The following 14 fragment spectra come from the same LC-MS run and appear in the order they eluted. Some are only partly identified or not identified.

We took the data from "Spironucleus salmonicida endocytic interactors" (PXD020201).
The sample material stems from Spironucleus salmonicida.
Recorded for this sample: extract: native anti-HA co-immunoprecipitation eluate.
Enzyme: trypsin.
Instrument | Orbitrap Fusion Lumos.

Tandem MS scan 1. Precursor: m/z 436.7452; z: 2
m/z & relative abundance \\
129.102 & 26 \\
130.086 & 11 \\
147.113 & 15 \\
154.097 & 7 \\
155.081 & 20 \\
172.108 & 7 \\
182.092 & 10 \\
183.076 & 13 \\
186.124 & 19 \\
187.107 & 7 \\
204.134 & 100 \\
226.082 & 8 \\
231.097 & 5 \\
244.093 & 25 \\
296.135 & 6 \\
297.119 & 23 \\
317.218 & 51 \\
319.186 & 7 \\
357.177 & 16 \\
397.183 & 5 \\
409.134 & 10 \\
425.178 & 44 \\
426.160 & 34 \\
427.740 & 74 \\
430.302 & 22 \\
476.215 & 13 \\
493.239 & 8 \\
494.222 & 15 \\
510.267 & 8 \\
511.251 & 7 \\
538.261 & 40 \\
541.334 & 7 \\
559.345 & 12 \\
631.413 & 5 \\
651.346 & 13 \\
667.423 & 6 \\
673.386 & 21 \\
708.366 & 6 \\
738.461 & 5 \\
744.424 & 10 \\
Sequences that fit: {"QANEIIGK": 0.99}
Assigned peaks: y1 +K at 147.11; y2 +G at 204.13; y3 +I at 317.22; y4 +I at 430.30; y5 +E at 559.35; y6 +N at 673.39; y7 +A at 744.42; y1-H2O at 129.10; y1-NH3 at 130.09; y2-H2O at 186.12; y2-NH3 at 187.11; y5-H2O at 541.33; b2-H2O at 182.09; b2-NH3 at 183.08; b3-H2O at 296.14; b3-NH3 at 297.12; b4-H2O at 425.18; b4-NH3 at 426.16; b5-H2O at 538.26; b6-H2O at 651.35; b7-H2O at 708.37; a2 at 172.11; p-H2O++ at 427.74; NE-H2O internal at 226.08; NE internal at 244.09; NEI internal at 357.18

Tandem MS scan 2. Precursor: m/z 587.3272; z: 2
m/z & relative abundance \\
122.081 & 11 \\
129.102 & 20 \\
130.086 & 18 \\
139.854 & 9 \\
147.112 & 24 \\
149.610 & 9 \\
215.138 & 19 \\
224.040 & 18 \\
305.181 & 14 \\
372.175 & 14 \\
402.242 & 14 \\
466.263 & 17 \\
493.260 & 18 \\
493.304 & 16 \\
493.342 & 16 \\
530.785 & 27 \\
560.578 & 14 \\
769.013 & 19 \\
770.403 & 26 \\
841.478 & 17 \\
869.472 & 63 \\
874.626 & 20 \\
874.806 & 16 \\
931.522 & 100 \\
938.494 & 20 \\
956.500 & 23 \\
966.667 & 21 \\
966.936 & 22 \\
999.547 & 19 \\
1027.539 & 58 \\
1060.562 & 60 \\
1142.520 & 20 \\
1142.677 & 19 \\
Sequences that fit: {"IEEIREVSAK": 0.95}
Assigned peaks: y1 +K at 147.11; y3 +SA at 305.18; y8 at 931.52; y8++ at 466.26; y9 +E at 1060.56; y9++ at 530.79; b3 +IEE at 372.18; b6 +IRE at 770.40; b7 +V at 869.47; b8 +S at 956.50; b9 +A at 1027.54; y1-H2O at 129.10; y1-NH3 at 130.09; b8-H2O at 938.49; a2 at 215.14; a7 at 841.48; a9 at 999.55

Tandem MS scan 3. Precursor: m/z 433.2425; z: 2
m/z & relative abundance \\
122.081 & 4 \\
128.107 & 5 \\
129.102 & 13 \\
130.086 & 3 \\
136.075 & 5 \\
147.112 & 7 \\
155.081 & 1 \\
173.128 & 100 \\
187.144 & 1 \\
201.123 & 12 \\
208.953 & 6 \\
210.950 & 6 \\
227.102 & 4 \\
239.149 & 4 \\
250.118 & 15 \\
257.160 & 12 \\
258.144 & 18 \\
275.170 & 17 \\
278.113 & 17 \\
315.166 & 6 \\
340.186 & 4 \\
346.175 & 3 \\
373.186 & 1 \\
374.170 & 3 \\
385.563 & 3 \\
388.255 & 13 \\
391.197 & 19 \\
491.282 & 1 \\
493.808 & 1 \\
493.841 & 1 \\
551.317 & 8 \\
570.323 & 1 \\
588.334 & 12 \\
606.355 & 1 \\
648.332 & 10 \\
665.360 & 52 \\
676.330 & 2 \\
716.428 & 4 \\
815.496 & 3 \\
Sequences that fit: {"SINYIQK": 0.90}
Assigned peaks: y1 +K at 147.11; y2 +Q at 275.17; y3 +I at 388.26; y4 +Y at 551.32; y5 +N at 665.36; b2 +SI at 201.12; b3 +N at 315.17; y1-H2O at 129.10; y1-NH3 at 130.09; y2-H2O at 257.16; y2-NH3 at 258.14; y5-NH3 at 648.33; a2 at 173.13; NY-CO internal at 250.12; NY internal at 278.11; INY internal at 391.20; Imm-Y at 136.08

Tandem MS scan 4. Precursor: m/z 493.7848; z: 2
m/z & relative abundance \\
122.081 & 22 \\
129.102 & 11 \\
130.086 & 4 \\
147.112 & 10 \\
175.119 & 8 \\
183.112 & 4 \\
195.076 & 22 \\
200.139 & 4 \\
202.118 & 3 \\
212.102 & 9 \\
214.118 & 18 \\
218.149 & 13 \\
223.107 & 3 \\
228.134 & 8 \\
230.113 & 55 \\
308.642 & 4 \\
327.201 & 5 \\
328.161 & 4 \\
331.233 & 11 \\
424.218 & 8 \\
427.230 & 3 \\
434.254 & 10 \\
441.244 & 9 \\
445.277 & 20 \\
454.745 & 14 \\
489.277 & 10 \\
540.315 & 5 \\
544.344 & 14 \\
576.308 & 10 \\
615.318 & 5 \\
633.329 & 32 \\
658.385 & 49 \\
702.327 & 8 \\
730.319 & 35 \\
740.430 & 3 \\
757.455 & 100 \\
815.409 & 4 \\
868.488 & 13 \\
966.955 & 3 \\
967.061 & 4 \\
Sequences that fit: {"TQVNVNLAK": 0.99}
Assigned peaks: y1 +K at 147.11; y2 +A at 218.15; y3 +L at 331.23; y4 +N at 445.28; y5 +V at 544.34; y6 +N at 658.39; y7 +V at 757.46; b2 +TQ at 230.11; y1-H2O at 129.10; y1-NH3 at 130.09; y2-H2O at 200.14; y7-NH3 at 740.43; y8-NH3 at 868.49; b2-H2O at 212.10; a2 at 202.12; VN internal at 214.12; QV internal at 228.13; VNL internal at 327.20; NVN internal at 328.16; VNVN internal at 427.23; QVNV internal at 441.24

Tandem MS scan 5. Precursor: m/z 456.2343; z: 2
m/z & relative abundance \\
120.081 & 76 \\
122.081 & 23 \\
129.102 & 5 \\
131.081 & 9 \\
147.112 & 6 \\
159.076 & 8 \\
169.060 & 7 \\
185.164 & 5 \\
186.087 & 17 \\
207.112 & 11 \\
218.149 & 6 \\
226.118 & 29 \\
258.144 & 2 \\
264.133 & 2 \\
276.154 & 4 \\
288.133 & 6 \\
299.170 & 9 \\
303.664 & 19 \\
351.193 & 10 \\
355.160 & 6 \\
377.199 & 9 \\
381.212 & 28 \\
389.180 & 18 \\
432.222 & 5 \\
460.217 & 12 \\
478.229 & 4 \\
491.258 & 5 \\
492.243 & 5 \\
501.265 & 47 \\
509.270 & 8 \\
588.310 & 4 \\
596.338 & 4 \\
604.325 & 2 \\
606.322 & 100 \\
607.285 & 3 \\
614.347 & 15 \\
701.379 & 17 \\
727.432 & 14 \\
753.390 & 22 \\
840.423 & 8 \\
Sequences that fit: {"ASFPQYAK": 0.99}
Assigned peaks: y1 +K at 147.11; y2 +A at 218.15; y3 +Y at 381.21; y4 +Q at 509.27; y5 +P at 606.32; y5++ at 303.66; y6 +F at 753.39; y6++ at 377.20; y7 +S at 840.42; b2 +AS at 159.08; y1-H2O at 129.10; y4-H2O at 491.26; y4-NH3 at 492.24; b3-H2O at 288.13; a2 at 131.08; PQ internal at 226.12; PQY internal at 389.18; SFPQ internal at 460.22; Imm-F at 120.08

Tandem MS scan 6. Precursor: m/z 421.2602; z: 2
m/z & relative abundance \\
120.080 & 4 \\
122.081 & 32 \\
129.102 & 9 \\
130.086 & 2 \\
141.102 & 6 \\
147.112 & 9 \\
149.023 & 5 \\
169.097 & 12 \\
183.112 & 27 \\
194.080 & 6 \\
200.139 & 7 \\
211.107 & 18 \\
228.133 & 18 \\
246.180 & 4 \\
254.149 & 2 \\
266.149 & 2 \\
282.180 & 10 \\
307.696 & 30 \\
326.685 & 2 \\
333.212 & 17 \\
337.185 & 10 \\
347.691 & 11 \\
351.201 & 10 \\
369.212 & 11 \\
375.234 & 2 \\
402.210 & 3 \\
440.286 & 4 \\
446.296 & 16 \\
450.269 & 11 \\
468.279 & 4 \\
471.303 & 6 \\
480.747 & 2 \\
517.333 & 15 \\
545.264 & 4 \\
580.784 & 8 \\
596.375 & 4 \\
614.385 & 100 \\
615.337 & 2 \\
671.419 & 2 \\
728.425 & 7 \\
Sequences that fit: {"LNPALSVK": 0.99}
Assigned peaks: y1 +K at 147.11; y2 +V at 246.18; y3 +S at 333.21; y4 +L at 446.30; y5 +A at 517.33; y6 +P at 614.39; y6++ at 307.70; y7 +N at 728.43; b2 +LN at 228.13; y1-H2O at 129.10; y1-NH3 at 130.09; y6-H2O at 596.38; b2-NH3 at 211.11; a2 at 200.14; PA-CO internal at 141.10; PA internal at 169.10; PAL internal at 282.18; PALS internal at 369.21; PALSV internal at 468.28

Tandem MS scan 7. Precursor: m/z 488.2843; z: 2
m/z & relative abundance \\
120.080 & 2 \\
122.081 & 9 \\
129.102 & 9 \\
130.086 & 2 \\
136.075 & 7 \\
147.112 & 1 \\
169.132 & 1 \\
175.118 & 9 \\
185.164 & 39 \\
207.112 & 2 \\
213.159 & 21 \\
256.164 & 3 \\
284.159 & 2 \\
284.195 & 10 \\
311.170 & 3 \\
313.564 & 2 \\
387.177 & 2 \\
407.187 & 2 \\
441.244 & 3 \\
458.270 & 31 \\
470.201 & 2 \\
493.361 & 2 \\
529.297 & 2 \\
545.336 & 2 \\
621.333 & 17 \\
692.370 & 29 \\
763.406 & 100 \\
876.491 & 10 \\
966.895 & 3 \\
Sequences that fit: {"VLAAYPVSR": 0.98}
Assigned peaks: y1 +R at 175.12; y4 +PVS at 458.27; y5 +Y at 621.33; y5++ at 311.17; y6 +A at 692.37; y7 +A at 763.41; y8 +L at 876.49; b2 +VL at 213.16; b3 +A at 284.20; y4-NH3 at 441.24; a2 at 185.16; LAA internal at 256.16; PVS internal at 284.16; Imm-Y at 136.08

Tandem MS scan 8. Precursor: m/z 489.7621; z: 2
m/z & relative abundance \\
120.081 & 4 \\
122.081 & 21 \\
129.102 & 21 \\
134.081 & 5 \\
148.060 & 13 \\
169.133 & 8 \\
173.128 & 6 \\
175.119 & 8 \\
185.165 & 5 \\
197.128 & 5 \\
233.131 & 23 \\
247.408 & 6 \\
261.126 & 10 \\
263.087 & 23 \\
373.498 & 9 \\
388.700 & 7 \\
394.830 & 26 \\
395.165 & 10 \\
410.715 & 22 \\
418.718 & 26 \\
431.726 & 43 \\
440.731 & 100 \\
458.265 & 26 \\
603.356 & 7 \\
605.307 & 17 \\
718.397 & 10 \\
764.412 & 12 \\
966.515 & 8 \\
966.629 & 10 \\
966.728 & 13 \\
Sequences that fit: {"M[+15.9949]LIKTIDE": 0.90}
Assigned peaks: y1 +E at 148.06; y2 +D at 263.09; y5 +KTI at 605.31; y6 +I at 718.40; b2 +M[+15.9949]L at 261.13; b5 +IKT at 603.36; b2-CH4SO at 197.13; a2 at 233.13

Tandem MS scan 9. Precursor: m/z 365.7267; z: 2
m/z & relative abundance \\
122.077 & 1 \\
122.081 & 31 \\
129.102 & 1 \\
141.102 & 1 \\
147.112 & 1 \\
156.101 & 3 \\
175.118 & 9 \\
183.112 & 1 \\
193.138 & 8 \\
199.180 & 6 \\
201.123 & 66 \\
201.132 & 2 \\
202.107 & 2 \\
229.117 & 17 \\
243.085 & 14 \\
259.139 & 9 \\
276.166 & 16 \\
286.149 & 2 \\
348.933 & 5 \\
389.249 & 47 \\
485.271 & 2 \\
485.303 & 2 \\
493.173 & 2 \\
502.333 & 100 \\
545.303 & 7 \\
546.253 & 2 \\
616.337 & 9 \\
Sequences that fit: none found

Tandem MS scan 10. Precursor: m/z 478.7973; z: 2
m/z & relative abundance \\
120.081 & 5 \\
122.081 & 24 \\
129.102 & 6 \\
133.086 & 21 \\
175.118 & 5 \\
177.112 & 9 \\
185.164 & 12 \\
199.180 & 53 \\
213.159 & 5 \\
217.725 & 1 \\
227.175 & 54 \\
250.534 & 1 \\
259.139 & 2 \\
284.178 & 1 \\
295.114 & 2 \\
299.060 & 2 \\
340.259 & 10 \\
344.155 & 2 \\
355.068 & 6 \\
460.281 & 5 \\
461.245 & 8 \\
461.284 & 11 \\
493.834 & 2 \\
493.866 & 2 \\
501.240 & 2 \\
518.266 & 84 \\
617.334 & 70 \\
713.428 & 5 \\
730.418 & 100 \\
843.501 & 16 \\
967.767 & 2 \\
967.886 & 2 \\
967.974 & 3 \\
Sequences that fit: {"ILLVGGQTR": 0.98}
Assigned peaks: y1 +R at 175.12; y4 +GQT at 461.25; y5 +G at 518.27; y6 +V at 617.33; y7 +L at 730.42; y8 +L at 843.50; b2 +IL at 227.18; b3 +L at 340.26; y2-NH3 at 259.14; y5-NH3 at 501.24; a2 at 199.18; LV-CO internal at 185.16; LV internal at 213.16; GGQT internal at 344.16

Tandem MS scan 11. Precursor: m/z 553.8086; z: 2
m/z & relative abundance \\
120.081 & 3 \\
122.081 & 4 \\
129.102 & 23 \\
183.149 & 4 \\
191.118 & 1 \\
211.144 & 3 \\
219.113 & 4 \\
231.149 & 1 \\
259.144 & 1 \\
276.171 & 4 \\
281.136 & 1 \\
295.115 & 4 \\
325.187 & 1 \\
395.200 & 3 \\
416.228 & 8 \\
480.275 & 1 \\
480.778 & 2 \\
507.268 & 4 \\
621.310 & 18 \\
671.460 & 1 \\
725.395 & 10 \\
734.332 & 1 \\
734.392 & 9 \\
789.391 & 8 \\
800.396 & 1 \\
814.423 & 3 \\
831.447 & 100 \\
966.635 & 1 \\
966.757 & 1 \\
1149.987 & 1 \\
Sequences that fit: {"FKPLNFNAR": 0.98}
Assigned peaks: y4 at 507.27; y5 +N at 621.31; y6 +L at 734.39; y7 +P at 831.45; y7++ at 416.23; y8++ +K at 480.28; b2 +FK at 276.17; y7-NH3 at 814.42; b2-NH3 at 259.14; PL-CO internal at 183.15; PL internal at 211.14; PLN internal at 325.19; Imm-F at 120.08

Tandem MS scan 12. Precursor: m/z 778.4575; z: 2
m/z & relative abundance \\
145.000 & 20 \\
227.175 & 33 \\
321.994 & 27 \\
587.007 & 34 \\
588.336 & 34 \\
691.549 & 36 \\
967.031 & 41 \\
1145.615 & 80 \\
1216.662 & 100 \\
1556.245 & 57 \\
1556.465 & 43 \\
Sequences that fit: {"ILLANTALDQDKIK": 0.60, "something unlisted": 0.40}
Assigned peaks: y10 at 1145.62; y11 +A at 1216.66; b2 +IL at 227.18

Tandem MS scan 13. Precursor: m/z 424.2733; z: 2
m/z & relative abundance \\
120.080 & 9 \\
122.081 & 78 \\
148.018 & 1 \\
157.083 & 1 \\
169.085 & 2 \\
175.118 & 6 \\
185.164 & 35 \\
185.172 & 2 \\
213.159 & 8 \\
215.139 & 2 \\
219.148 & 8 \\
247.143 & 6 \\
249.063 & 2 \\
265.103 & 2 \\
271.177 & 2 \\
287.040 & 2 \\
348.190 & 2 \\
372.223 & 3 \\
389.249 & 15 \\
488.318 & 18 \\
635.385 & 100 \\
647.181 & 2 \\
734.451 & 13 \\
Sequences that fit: {"LVFVTLR": 0.95}
Assigned peaks: y1 +R at 175.12; y3 +TL at 389.25; y4 +V at 488.32; y5 +F at 635.39; y6 +V at 734.45; b2 +LV at 213.16; y2-NH3 at 271.18; y3-NH3 at 372.22; a2 at 185.16; TL internal at 215.14; VF-CO internal at 219.15; VF internal at 247.14; FVT internal at 348.19; Imm-F at 120.08

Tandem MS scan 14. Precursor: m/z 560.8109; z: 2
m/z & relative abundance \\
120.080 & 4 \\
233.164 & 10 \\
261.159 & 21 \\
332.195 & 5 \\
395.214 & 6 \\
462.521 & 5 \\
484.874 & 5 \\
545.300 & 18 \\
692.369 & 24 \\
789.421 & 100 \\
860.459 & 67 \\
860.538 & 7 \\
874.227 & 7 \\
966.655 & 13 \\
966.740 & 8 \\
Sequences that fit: {"FLAPFEGALR": 0.90}
Assigned peaks: y5 at 545.30; y6 +F at 692.37; y7 +P at 789.42; y7++ at 395.21; y8 +A at 860.46; b2 +FL at 261.16; b3 +A at 332.20; a2 at 233.16; Imm-F at 120.08